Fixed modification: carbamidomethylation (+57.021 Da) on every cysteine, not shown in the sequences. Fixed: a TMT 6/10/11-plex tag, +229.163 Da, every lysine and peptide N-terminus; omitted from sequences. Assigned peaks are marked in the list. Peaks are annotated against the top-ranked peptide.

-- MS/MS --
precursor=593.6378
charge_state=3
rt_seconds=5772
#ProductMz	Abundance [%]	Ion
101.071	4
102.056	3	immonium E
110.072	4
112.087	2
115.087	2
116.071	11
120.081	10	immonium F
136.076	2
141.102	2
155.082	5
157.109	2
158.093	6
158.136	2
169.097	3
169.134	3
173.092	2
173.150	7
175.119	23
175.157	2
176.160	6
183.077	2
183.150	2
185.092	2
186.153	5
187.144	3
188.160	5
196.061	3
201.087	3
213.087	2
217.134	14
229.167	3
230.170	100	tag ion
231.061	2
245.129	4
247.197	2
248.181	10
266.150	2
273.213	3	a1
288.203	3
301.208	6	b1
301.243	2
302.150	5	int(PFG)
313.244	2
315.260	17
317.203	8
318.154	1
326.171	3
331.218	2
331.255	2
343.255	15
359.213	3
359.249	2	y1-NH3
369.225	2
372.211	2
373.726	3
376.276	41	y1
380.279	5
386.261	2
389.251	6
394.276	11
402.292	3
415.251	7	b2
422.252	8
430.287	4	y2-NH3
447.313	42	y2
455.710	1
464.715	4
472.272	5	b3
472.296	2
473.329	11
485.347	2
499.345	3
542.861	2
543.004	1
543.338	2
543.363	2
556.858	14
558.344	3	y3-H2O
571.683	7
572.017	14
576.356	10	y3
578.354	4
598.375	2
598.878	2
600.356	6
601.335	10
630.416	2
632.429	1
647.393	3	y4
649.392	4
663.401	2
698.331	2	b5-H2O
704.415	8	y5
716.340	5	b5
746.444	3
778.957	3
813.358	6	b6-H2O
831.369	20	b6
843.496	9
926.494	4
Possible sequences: {"ANGEDDPFGAEAK": "99%"}
Elemental formula: C71[13C]8H121N17[15N]2O27
Calculated mass: 1777.8888 Da
Matched intensity: 44%
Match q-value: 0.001
Residues whose order the peaks leave open: E4-D5, P7-F8

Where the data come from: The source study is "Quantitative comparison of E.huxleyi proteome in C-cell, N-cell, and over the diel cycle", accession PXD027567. organism=Emiliania huxleyi. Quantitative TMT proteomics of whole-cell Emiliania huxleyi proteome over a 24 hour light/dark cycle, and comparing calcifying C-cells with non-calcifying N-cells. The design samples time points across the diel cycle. enzyme=trypsin. Fragmentation was carried out by HCD, with Q Exactive HF as the instrument.